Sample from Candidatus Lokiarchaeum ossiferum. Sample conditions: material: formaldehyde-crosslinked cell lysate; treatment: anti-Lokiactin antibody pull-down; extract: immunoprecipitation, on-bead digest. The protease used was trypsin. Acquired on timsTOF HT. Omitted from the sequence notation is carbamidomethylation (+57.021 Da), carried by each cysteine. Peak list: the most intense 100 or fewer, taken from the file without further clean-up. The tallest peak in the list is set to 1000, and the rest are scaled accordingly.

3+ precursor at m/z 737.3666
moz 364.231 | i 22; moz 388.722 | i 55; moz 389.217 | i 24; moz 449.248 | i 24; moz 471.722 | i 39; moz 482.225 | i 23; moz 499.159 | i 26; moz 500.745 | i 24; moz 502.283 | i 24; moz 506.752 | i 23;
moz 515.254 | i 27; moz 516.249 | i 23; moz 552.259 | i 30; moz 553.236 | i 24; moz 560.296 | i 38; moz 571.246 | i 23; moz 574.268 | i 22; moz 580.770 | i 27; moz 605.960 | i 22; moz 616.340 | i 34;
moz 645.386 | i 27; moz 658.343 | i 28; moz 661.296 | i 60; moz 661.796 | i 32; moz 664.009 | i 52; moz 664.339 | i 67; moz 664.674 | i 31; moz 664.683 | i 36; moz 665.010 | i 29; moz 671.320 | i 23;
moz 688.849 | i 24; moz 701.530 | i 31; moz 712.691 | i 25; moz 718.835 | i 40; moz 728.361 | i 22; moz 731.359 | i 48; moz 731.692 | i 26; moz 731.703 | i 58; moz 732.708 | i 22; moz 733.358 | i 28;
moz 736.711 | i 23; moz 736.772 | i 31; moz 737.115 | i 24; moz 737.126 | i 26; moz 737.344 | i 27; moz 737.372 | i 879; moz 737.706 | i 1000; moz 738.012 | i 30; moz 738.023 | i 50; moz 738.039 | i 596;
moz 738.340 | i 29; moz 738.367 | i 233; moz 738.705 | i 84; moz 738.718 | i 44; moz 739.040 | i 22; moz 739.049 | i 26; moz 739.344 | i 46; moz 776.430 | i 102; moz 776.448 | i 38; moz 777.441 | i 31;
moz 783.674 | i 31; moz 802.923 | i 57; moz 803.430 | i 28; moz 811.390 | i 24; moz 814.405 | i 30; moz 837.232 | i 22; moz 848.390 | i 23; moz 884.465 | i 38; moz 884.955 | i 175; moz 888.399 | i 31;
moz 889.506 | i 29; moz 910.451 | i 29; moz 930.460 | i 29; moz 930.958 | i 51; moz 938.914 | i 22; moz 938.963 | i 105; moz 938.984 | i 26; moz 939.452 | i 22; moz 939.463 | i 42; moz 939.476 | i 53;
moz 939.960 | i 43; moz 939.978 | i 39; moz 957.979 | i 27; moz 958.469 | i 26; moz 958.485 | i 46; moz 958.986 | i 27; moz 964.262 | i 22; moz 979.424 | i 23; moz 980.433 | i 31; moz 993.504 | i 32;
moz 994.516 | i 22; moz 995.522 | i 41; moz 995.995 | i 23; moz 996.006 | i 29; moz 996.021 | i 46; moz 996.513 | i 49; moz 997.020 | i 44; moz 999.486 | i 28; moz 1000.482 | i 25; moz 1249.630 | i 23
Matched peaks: y6(2+) = 388.72, y8(2+) = 502.28, y10(2+) = 616.34, y5 = 645.39, b12(2+) = 661.30, b12(2+) iso1 = 661.80, y17(3+) = 664.01, y17(3+) iso1 = 664.34, y17(3+) iso2 = 664.67, y17(3+) iso3 = 665.01, parent-18(3+) = 731.36, parent-18(3+) iso1 = 731.69, parent-17(3+) = 731.70, b7 = 733.36, parent(3+) = 737.37, parent(3+) iso1 = 737.71, parent(3+) iso2 = 738.04, parent(3+) iso3 = 738.37, y6 = 776.43, b8 = 848.39, y7 = 889.51, y15(2+) = 910.45, y16-17(2+) = 930.46, y16-17(2+) iso1 = 930.96, y16(2+) = 938.96, y16(2+) iso1 = 939.46, y16(2+) iso2 = 939.96, b9 = 979.42, y17(2+) = 995.52, y17(2+) iso1 = 996.02
What it could be:
- GYLGEGRDMIDNIMEQLKK (0.99)
Modified residues: none
Molecular formula: C94H156N26O31S2
Calculated mass: 2209.0871 Da
Error: -4.1 ppm
Intensity explained: 63%
Protein match: Tubulin-like protein CetZ (NEF87_000709, A0ABY6HLN9)
Residues: 103-121
Observed mass: 2209.078 Da
Residues the ladder does not order: G1-Y2, E5-R7, I10-D11, E15-K19